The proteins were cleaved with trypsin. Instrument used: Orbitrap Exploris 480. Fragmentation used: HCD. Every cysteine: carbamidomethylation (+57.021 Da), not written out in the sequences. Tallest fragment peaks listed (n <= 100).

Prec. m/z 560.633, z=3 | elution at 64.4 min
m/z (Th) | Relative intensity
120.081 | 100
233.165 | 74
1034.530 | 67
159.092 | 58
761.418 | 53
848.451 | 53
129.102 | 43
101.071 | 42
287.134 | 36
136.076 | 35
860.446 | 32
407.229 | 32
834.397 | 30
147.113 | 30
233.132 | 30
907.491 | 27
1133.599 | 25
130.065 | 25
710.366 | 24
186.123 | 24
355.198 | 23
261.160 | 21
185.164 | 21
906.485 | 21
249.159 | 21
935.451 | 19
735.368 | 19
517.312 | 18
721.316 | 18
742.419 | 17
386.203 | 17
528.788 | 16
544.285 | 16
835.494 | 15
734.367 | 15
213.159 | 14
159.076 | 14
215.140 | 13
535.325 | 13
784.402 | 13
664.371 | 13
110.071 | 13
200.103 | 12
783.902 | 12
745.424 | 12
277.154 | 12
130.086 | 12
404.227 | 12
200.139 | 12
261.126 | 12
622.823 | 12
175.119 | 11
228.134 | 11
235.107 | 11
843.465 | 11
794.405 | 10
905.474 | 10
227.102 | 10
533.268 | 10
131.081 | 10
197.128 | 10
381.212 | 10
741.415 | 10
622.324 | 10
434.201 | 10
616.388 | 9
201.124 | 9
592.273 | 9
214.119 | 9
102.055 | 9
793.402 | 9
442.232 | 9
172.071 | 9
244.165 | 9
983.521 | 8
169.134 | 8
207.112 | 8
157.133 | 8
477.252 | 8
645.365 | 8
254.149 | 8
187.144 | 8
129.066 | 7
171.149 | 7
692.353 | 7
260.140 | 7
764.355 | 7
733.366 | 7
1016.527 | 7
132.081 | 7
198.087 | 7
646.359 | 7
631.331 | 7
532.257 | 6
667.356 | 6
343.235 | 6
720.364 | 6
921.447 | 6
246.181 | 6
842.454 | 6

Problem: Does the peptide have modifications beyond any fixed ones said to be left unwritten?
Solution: The answer is no.

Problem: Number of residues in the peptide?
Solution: The peptide is 14 residues long.

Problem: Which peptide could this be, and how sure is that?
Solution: IFSAQVWSPEKPYK [99%]

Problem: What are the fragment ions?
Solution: immonium F at 120.081, a(2) at 233.165, y(8) at 1034.530, immonium W at 159.092, y(6) at 761.418, y(7) at 848.451, y(1)-H2O at 129.102, immonium Q at 101.071, int SAQ at 287.134, immonium Y at 136.076, y(3) at 407.229, y(1) at 147.113, y(9) at 1133.599, y(12)(2+) at 710.366, int PEK at 355.198, b(2) at 261.160, y(4)-H2O at 517.312, int SAQV at 386.203, y(4) at 535.325, y(13)(2+) M+1 at 784.402, y(5) at 664.371, y(13)(2+) at 783.902, y(1)-NH3 at 130.086, y(10)-NH3(2+) at 622.823, y(6)(2+) at 381.212, y(10)-H2O(2+) at 622.324, int FSAQ at 434.201, immonium E at 102.055, int SPEK at 442.232, b(9) at 1016.527, b(6) at 646.359, y(10)(2+) at 631.331
Likely interfering peptide: WTIEDGCIK (2+), giving y(4) at 477.252, y(5) at 592.273, y(6) at 721.316, y(7) at 834.397, y(8) at 935.451